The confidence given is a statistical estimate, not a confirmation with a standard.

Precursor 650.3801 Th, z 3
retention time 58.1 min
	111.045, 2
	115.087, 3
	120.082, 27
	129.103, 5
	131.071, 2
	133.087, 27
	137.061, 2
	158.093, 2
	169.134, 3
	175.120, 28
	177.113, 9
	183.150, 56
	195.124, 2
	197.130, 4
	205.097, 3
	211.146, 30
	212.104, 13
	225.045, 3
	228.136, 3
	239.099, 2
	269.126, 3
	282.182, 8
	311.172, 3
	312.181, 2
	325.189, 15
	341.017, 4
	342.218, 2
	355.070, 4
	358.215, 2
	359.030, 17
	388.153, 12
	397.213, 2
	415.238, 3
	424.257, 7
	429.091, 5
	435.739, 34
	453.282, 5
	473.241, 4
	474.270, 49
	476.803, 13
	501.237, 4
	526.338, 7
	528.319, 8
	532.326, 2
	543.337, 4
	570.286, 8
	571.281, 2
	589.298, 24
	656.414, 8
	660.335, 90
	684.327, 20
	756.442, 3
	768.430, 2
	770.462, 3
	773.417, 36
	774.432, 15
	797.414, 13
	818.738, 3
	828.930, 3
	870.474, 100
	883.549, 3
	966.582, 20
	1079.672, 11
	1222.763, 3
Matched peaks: 175.120 y1 +R | 474.270 y4 +AVE | 589.298 y5 +D | 660.335 y6 +A | 773.417 y7 +L | 870.474 y8 +P | 435.739 y8^2 | 197.130 b2 +VP | 311.172 b3 +N | 424.257 b4 +L | 966.582 b9 | 1079.672 b10 +I | 158.093 y1-NH3 | 571.281 y5-H2O | 169.134 a2 | 183.150 int. PI-CO | 205.097 int. FG | 211.146 int. PI | 212.104 int. PN | 228.136 int. NL | 282.182 int. PLA | 325.189 int. PNL | 358.215 int. PIF | 397.213 int. PLAD | 415.238 int. PIFG | 453.282 int. PNLK | 528.319 int. PIFGI | 120.082 F immonium
Suggested sequence: VPNLKPIFGIPLADAVER
Probability: 0.99
Modifications: none
Chemical formula: C91H149N23O24
Backbone bonds with an ion: 10 of 17
Protein's organism: Homo sapiens
Observed mass: 1948.118 Da

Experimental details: Source species: Homo sapiens. Precursor fragmentation: HCD.